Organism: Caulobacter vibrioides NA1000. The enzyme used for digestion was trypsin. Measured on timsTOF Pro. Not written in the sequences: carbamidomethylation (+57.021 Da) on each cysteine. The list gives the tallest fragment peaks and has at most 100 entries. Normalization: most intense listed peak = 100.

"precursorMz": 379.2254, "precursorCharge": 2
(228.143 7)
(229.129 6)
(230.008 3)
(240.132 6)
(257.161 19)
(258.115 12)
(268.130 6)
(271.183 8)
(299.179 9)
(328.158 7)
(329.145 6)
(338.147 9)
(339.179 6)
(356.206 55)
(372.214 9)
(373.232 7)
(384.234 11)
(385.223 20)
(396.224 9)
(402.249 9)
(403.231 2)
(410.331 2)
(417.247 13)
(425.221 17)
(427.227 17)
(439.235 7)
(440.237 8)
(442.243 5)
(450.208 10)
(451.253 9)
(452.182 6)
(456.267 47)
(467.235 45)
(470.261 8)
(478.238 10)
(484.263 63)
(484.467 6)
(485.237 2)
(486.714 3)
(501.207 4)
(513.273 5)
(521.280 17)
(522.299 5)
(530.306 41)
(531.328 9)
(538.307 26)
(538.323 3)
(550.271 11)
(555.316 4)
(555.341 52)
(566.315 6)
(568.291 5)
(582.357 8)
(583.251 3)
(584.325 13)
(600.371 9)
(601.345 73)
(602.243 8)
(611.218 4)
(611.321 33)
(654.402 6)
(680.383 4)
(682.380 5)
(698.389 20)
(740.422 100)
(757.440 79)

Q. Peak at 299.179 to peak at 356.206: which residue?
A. A gap of 57.027 fits glycine (G), residue mass 57.021.

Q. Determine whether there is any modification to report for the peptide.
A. No.

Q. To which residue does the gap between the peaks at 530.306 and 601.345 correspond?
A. The separation is 71.039, consistent with alanine (A) at residue mass 71.037.

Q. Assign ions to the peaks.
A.
m/z 402.249: y3 +QVR
m/z 530.306: y5 +AG
m/z 601.345: y6 +A
m/z 228.143: b2 +RA
m/z 299.179: b3 +A
m/z 356.206: b4 +G
m/z 484.263: b5 +Q
m/z 257.161: y2-NH3
m/z 384.234: y3-H2O
m/z 385.223: y3-NH3
m/z 442.243: y4-NH3
m/z 513.273: y5-NH3
m/z 584.325: y6-NH3
m/z 339.179: b4-NH3
m/z 467.235: b5-NH3
m/z 566.315: b6-NH3
m/z 456.267: a5
m/z 757.440: parent

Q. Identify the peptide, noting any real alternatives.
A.
  RAAGQVR	95%

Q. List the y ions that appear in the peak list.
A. y3, y5 and y6.

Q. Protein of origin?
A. SURF1-like protein (CCNA_01847, A0A0H3CAG2), residues 129 to 135.

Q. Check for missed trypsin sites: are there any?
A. 1 (after R1).